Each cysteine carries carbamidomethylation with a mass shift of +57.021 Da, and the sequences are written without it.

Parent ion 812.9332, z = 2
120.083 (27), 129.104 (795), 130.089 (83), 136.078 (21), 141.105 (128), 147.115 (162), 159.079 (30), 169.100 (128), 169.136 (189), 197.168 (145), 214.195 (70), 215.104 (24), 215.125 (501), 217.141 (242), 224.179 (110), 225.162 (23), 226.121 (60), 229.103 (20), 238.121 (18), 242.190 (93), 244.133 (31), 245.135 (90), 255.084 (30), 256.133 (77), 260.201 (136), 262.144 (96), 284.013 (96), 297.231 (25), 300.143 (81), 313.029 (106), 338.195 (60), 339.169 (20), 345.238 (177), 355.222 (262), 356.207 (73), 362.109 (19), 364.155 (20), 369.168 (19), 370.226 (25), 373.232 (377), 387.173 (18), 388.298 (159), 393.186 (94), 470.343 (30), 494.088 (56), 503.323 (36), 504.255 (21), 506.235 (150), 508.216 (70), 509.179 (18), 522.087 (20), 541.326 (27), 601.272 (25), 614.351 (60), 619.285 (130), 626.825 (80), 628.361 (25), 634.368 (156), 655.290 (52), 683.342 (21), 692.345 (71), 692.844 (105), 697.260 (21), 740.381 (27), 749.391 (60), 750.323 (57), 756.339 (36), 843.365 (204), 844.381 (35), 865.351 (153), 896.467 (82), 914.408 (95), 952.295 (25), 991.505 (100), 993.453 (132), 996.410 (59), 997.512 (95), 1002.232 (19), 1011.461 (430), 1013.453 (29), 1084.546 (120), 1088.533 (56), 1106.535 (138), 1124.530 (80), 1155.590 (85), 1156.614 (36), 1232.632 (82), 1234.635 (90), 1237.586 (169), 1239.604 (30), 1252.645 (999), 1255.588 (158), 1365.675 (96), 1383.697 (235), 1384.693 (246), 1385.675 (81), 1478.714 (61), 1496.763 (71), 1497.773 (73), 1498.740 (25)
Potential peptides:
* KIMPASTFDMDKLK	99%
Elemental formula: C72H121N17O21S2
Theoretical neutral mass: 1623.8364 Da
Bonds covered: 13 of 13
Protein match: Carnosine N-methyltransferase (CARNMT1, Q8N4J0)
Fragment annotation:
147.115  y1
260.201  y2
388.298  y3
503.323  y4
634.368  y5
749.391  y6
896.467  y7
997.512  y8
1084.546  y9
1155.590  y10
1252.645  y11
626.825  y11++
1383.697  y12
692.345  y12++
1496.763  y13
242.190  b2
373.232  b3
541.326  b5
628.361  b6
991.505  b9
1237.586  b11
619.285  b11++
1365.675  b12
683.342  b12++
129.104  y1-H2O
130.089  y1-NH3
1234.635  y11-H2O
740.381  y13-NH3++
224.179  b2-H2O
225.162  b2-NH3
355.222  b3-H2O
356.207  b3-NH3
214.195  a2
345.238  a3
238.121  int PAS-H2O
256.133  int PAS
300.143  int MPA
362.109  int DMD
364.155  int TFD
387.173  int MPAS
504.255  int PASTF
509.179  int FDMD
120.083  F immonium
692.844  y12++ iso1
1384.693  y12 iso1
1497.773  y13 iso1

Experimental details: Taxon: Homo sapiens. Fragmentation | HCD.